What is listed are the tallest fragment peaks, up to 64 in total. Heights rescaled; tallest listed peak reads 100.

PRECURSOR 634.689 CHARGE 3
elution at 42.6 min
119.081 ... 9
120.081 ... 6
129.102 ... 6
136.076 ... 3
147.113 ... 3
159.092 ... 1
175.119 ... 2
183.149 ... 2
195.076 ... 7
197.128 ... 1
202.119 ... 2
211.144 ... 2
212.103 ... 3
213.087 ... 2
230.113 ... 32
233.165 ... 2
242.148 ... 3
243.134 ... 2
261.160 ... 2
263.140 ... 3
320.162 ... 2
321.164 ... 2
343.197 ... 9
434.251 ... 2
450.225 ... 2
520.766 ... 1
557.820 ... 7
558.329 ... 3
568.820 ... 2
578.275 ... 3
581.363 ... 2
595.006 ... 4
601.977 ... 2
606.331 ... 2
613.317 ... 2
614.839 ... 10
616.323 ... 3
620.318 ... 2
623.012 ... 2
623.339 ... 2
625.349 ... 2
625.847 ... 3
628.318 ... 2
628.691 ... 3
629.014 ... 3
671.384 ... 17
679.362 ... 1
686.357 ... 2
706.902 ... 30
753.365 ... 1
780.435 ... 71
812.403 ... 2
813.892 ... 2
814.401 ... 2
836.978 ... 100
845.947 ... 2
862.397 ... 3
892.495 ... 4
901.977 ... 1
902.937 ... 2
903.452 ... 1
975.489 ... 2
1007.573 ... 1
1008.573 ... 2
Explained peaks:
m/z 175.12: y1
m/z 557.82: y11^2+
m/z 614.84: y12^2+
m/z 671.38: y13^2+
m/z 706.90: y14^2+
m/z 780.44: y15^2+
m/z 836.98: y16^2+
m/z 230.11: b2
m/z 343.20: b3
m/z 606.33: y12-NH3^2+
m/z 892.50: y17-NH3^2+
m/z 212.10: b2-H2O
m/z 213.09: b2-NH3
m/z 202.12: a2
m/z 628.69: prec-H2O^3+
m/z 629.01: prec-NH3^3+
m/z 233.17: internal LF-CO
m/z 242.15: internal QL
m/z 261.16: internal LF
m/z 120.08: imm. F
Putative IDs: {"TQLFALNPRSGSLITAGR": 0.90}
Elemental formula: C83H140N26O25 | Calculated monoisotopic mass: 1901.0483 Da | Matched intensity: 74% | Neutral mass: 1901.045 Da | Residues whose order the peaks leave open: T1-Q2, P8-G17

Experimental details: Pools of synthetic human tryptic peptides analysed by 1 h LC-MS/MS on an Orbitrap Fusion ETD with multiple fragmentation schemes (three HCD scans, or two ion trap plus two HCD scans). Experimental condition: run type: standard. For these spectra the fragmentation method was HCD. These are synthetic peptides, not a digest.